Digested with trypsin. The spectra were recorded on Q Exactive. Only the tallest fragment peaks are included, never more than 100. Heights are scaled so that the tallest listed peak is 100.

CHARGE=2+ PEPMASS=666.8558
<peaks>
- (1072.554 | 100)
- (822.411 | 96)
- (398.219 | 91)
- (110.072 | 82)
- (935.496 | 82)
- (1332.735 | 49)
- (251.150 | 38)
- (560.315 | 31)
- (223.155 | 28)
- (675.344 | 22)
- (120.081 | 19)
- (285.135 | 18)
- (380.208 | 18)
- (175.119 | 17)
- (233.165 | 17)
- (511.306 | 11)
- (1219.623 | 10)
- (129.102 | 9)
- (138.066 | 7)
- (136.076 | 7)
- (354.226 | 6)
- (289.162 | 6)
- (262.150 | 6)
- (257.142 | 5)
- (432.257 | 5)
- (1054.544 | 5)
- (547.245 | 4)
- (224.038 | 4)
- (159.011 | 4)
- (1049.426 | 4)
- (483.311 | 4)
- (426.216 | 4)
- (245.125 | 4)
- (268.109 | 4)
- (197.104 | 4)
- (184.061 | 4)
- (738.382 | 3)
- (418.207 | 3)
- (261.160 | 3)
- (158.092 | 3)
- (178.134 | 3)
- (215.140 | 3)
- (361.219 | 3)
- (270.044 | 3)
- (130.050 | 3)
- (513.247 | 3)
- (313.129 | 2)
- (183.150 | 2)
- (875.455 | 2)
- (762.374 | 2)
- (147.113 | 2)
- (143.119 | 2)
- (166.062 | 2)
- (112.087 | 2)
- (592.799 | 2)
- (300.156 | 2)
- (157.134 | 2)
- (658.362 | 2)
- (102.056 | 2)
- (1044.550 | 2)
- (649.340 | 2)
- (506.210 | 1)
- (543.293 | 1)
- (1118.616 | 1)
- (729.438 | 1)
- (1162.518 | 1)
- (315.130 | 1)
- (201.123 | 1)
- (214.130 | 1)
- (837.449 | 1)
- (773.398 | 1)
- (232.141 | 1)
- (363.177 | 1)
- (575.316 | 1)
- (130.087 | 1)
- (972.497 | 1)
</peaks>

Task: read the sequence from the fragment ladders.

A precursor at m/z 666.8558 with charge 2+ means a neutral mass of 1331.697 Da.

The y series is read from the C-terminus and starts from water plus a proton (19.018):
y1 175.119: +156.101 = R
y2 262.150: +87.031 = S
y3 361.219: +99.069 = V
y4 432.257: +71.038 = A
y5 560.315: +128.058 = Q
y6 675.344: +115.029 = D
y7 822.411: +147.067 = F
y8 935.496: +113.085 = L/I
y9 1072.554: +137.058 = H
y10 1219.623: +147.069 = F
From the last y ion to the whole peptide (MH+): 113.08 = L/I

b series, read from the N-terminus, starting from a proton (1.007):
b2 261.160: +260.153 = a gap (could be F + L/I, in either order)
b3 398.219: +137.059 = H
b4 511.306: +113.087 = L/I
b6 773.398: +262.092 = a gap (could be D + F, or M + M, in either order)
b8 972.497: +199.099 = a gap (could be A + Q, in either order)
Spacing between the final b ion and MH+ minus water: 342.20 = a gap (could be R + W, in either order)

The peptide assignment is LFHLFDQAVSR, for which the calculated mass is 1331.699 Da. The ladders do not distinguish L from I.

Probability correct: 99%
Peak labels:
| m/z | ion |
|---|---|
| 110.072 | imm(H) |
| 112.087 | imm(R-NH3) |
| 120.081 | imm(F) |
| 158.092 | y1-NH3 |
| 175.119 | y1 |
| 223.155 | internal HL-CO |
| 233.165 | a2 |
| 245.125 | y2-NH3 |
| 251.150 | internal HL |
| 257.142 | internal FH-CO |
| 261.160 | b2 |
| 262.150 | y2 |
| 285.135 | internal FH |
| 315.130 | internal DQA |
| 361.219 | y3 |
| 380.208 | b3-H2O |
| 398.219 | b3 |
| 432.257 | y4 |
| 483.311 | a4 |
| 511.306 | b4 |
| 513.247 | internal HLFD |
| 543.293 | y5-NH3 |
| 560.315 | y5 |
| 675.344 | y6 |
| 773.398 | b6 |
| 822.411 | y7 |
| 935.496 | y8 |
| 972.497 | b8 |
| 1054.544 | b9-NH3 |
| 1072.554 | y9 |
| 1219.623 | y10 |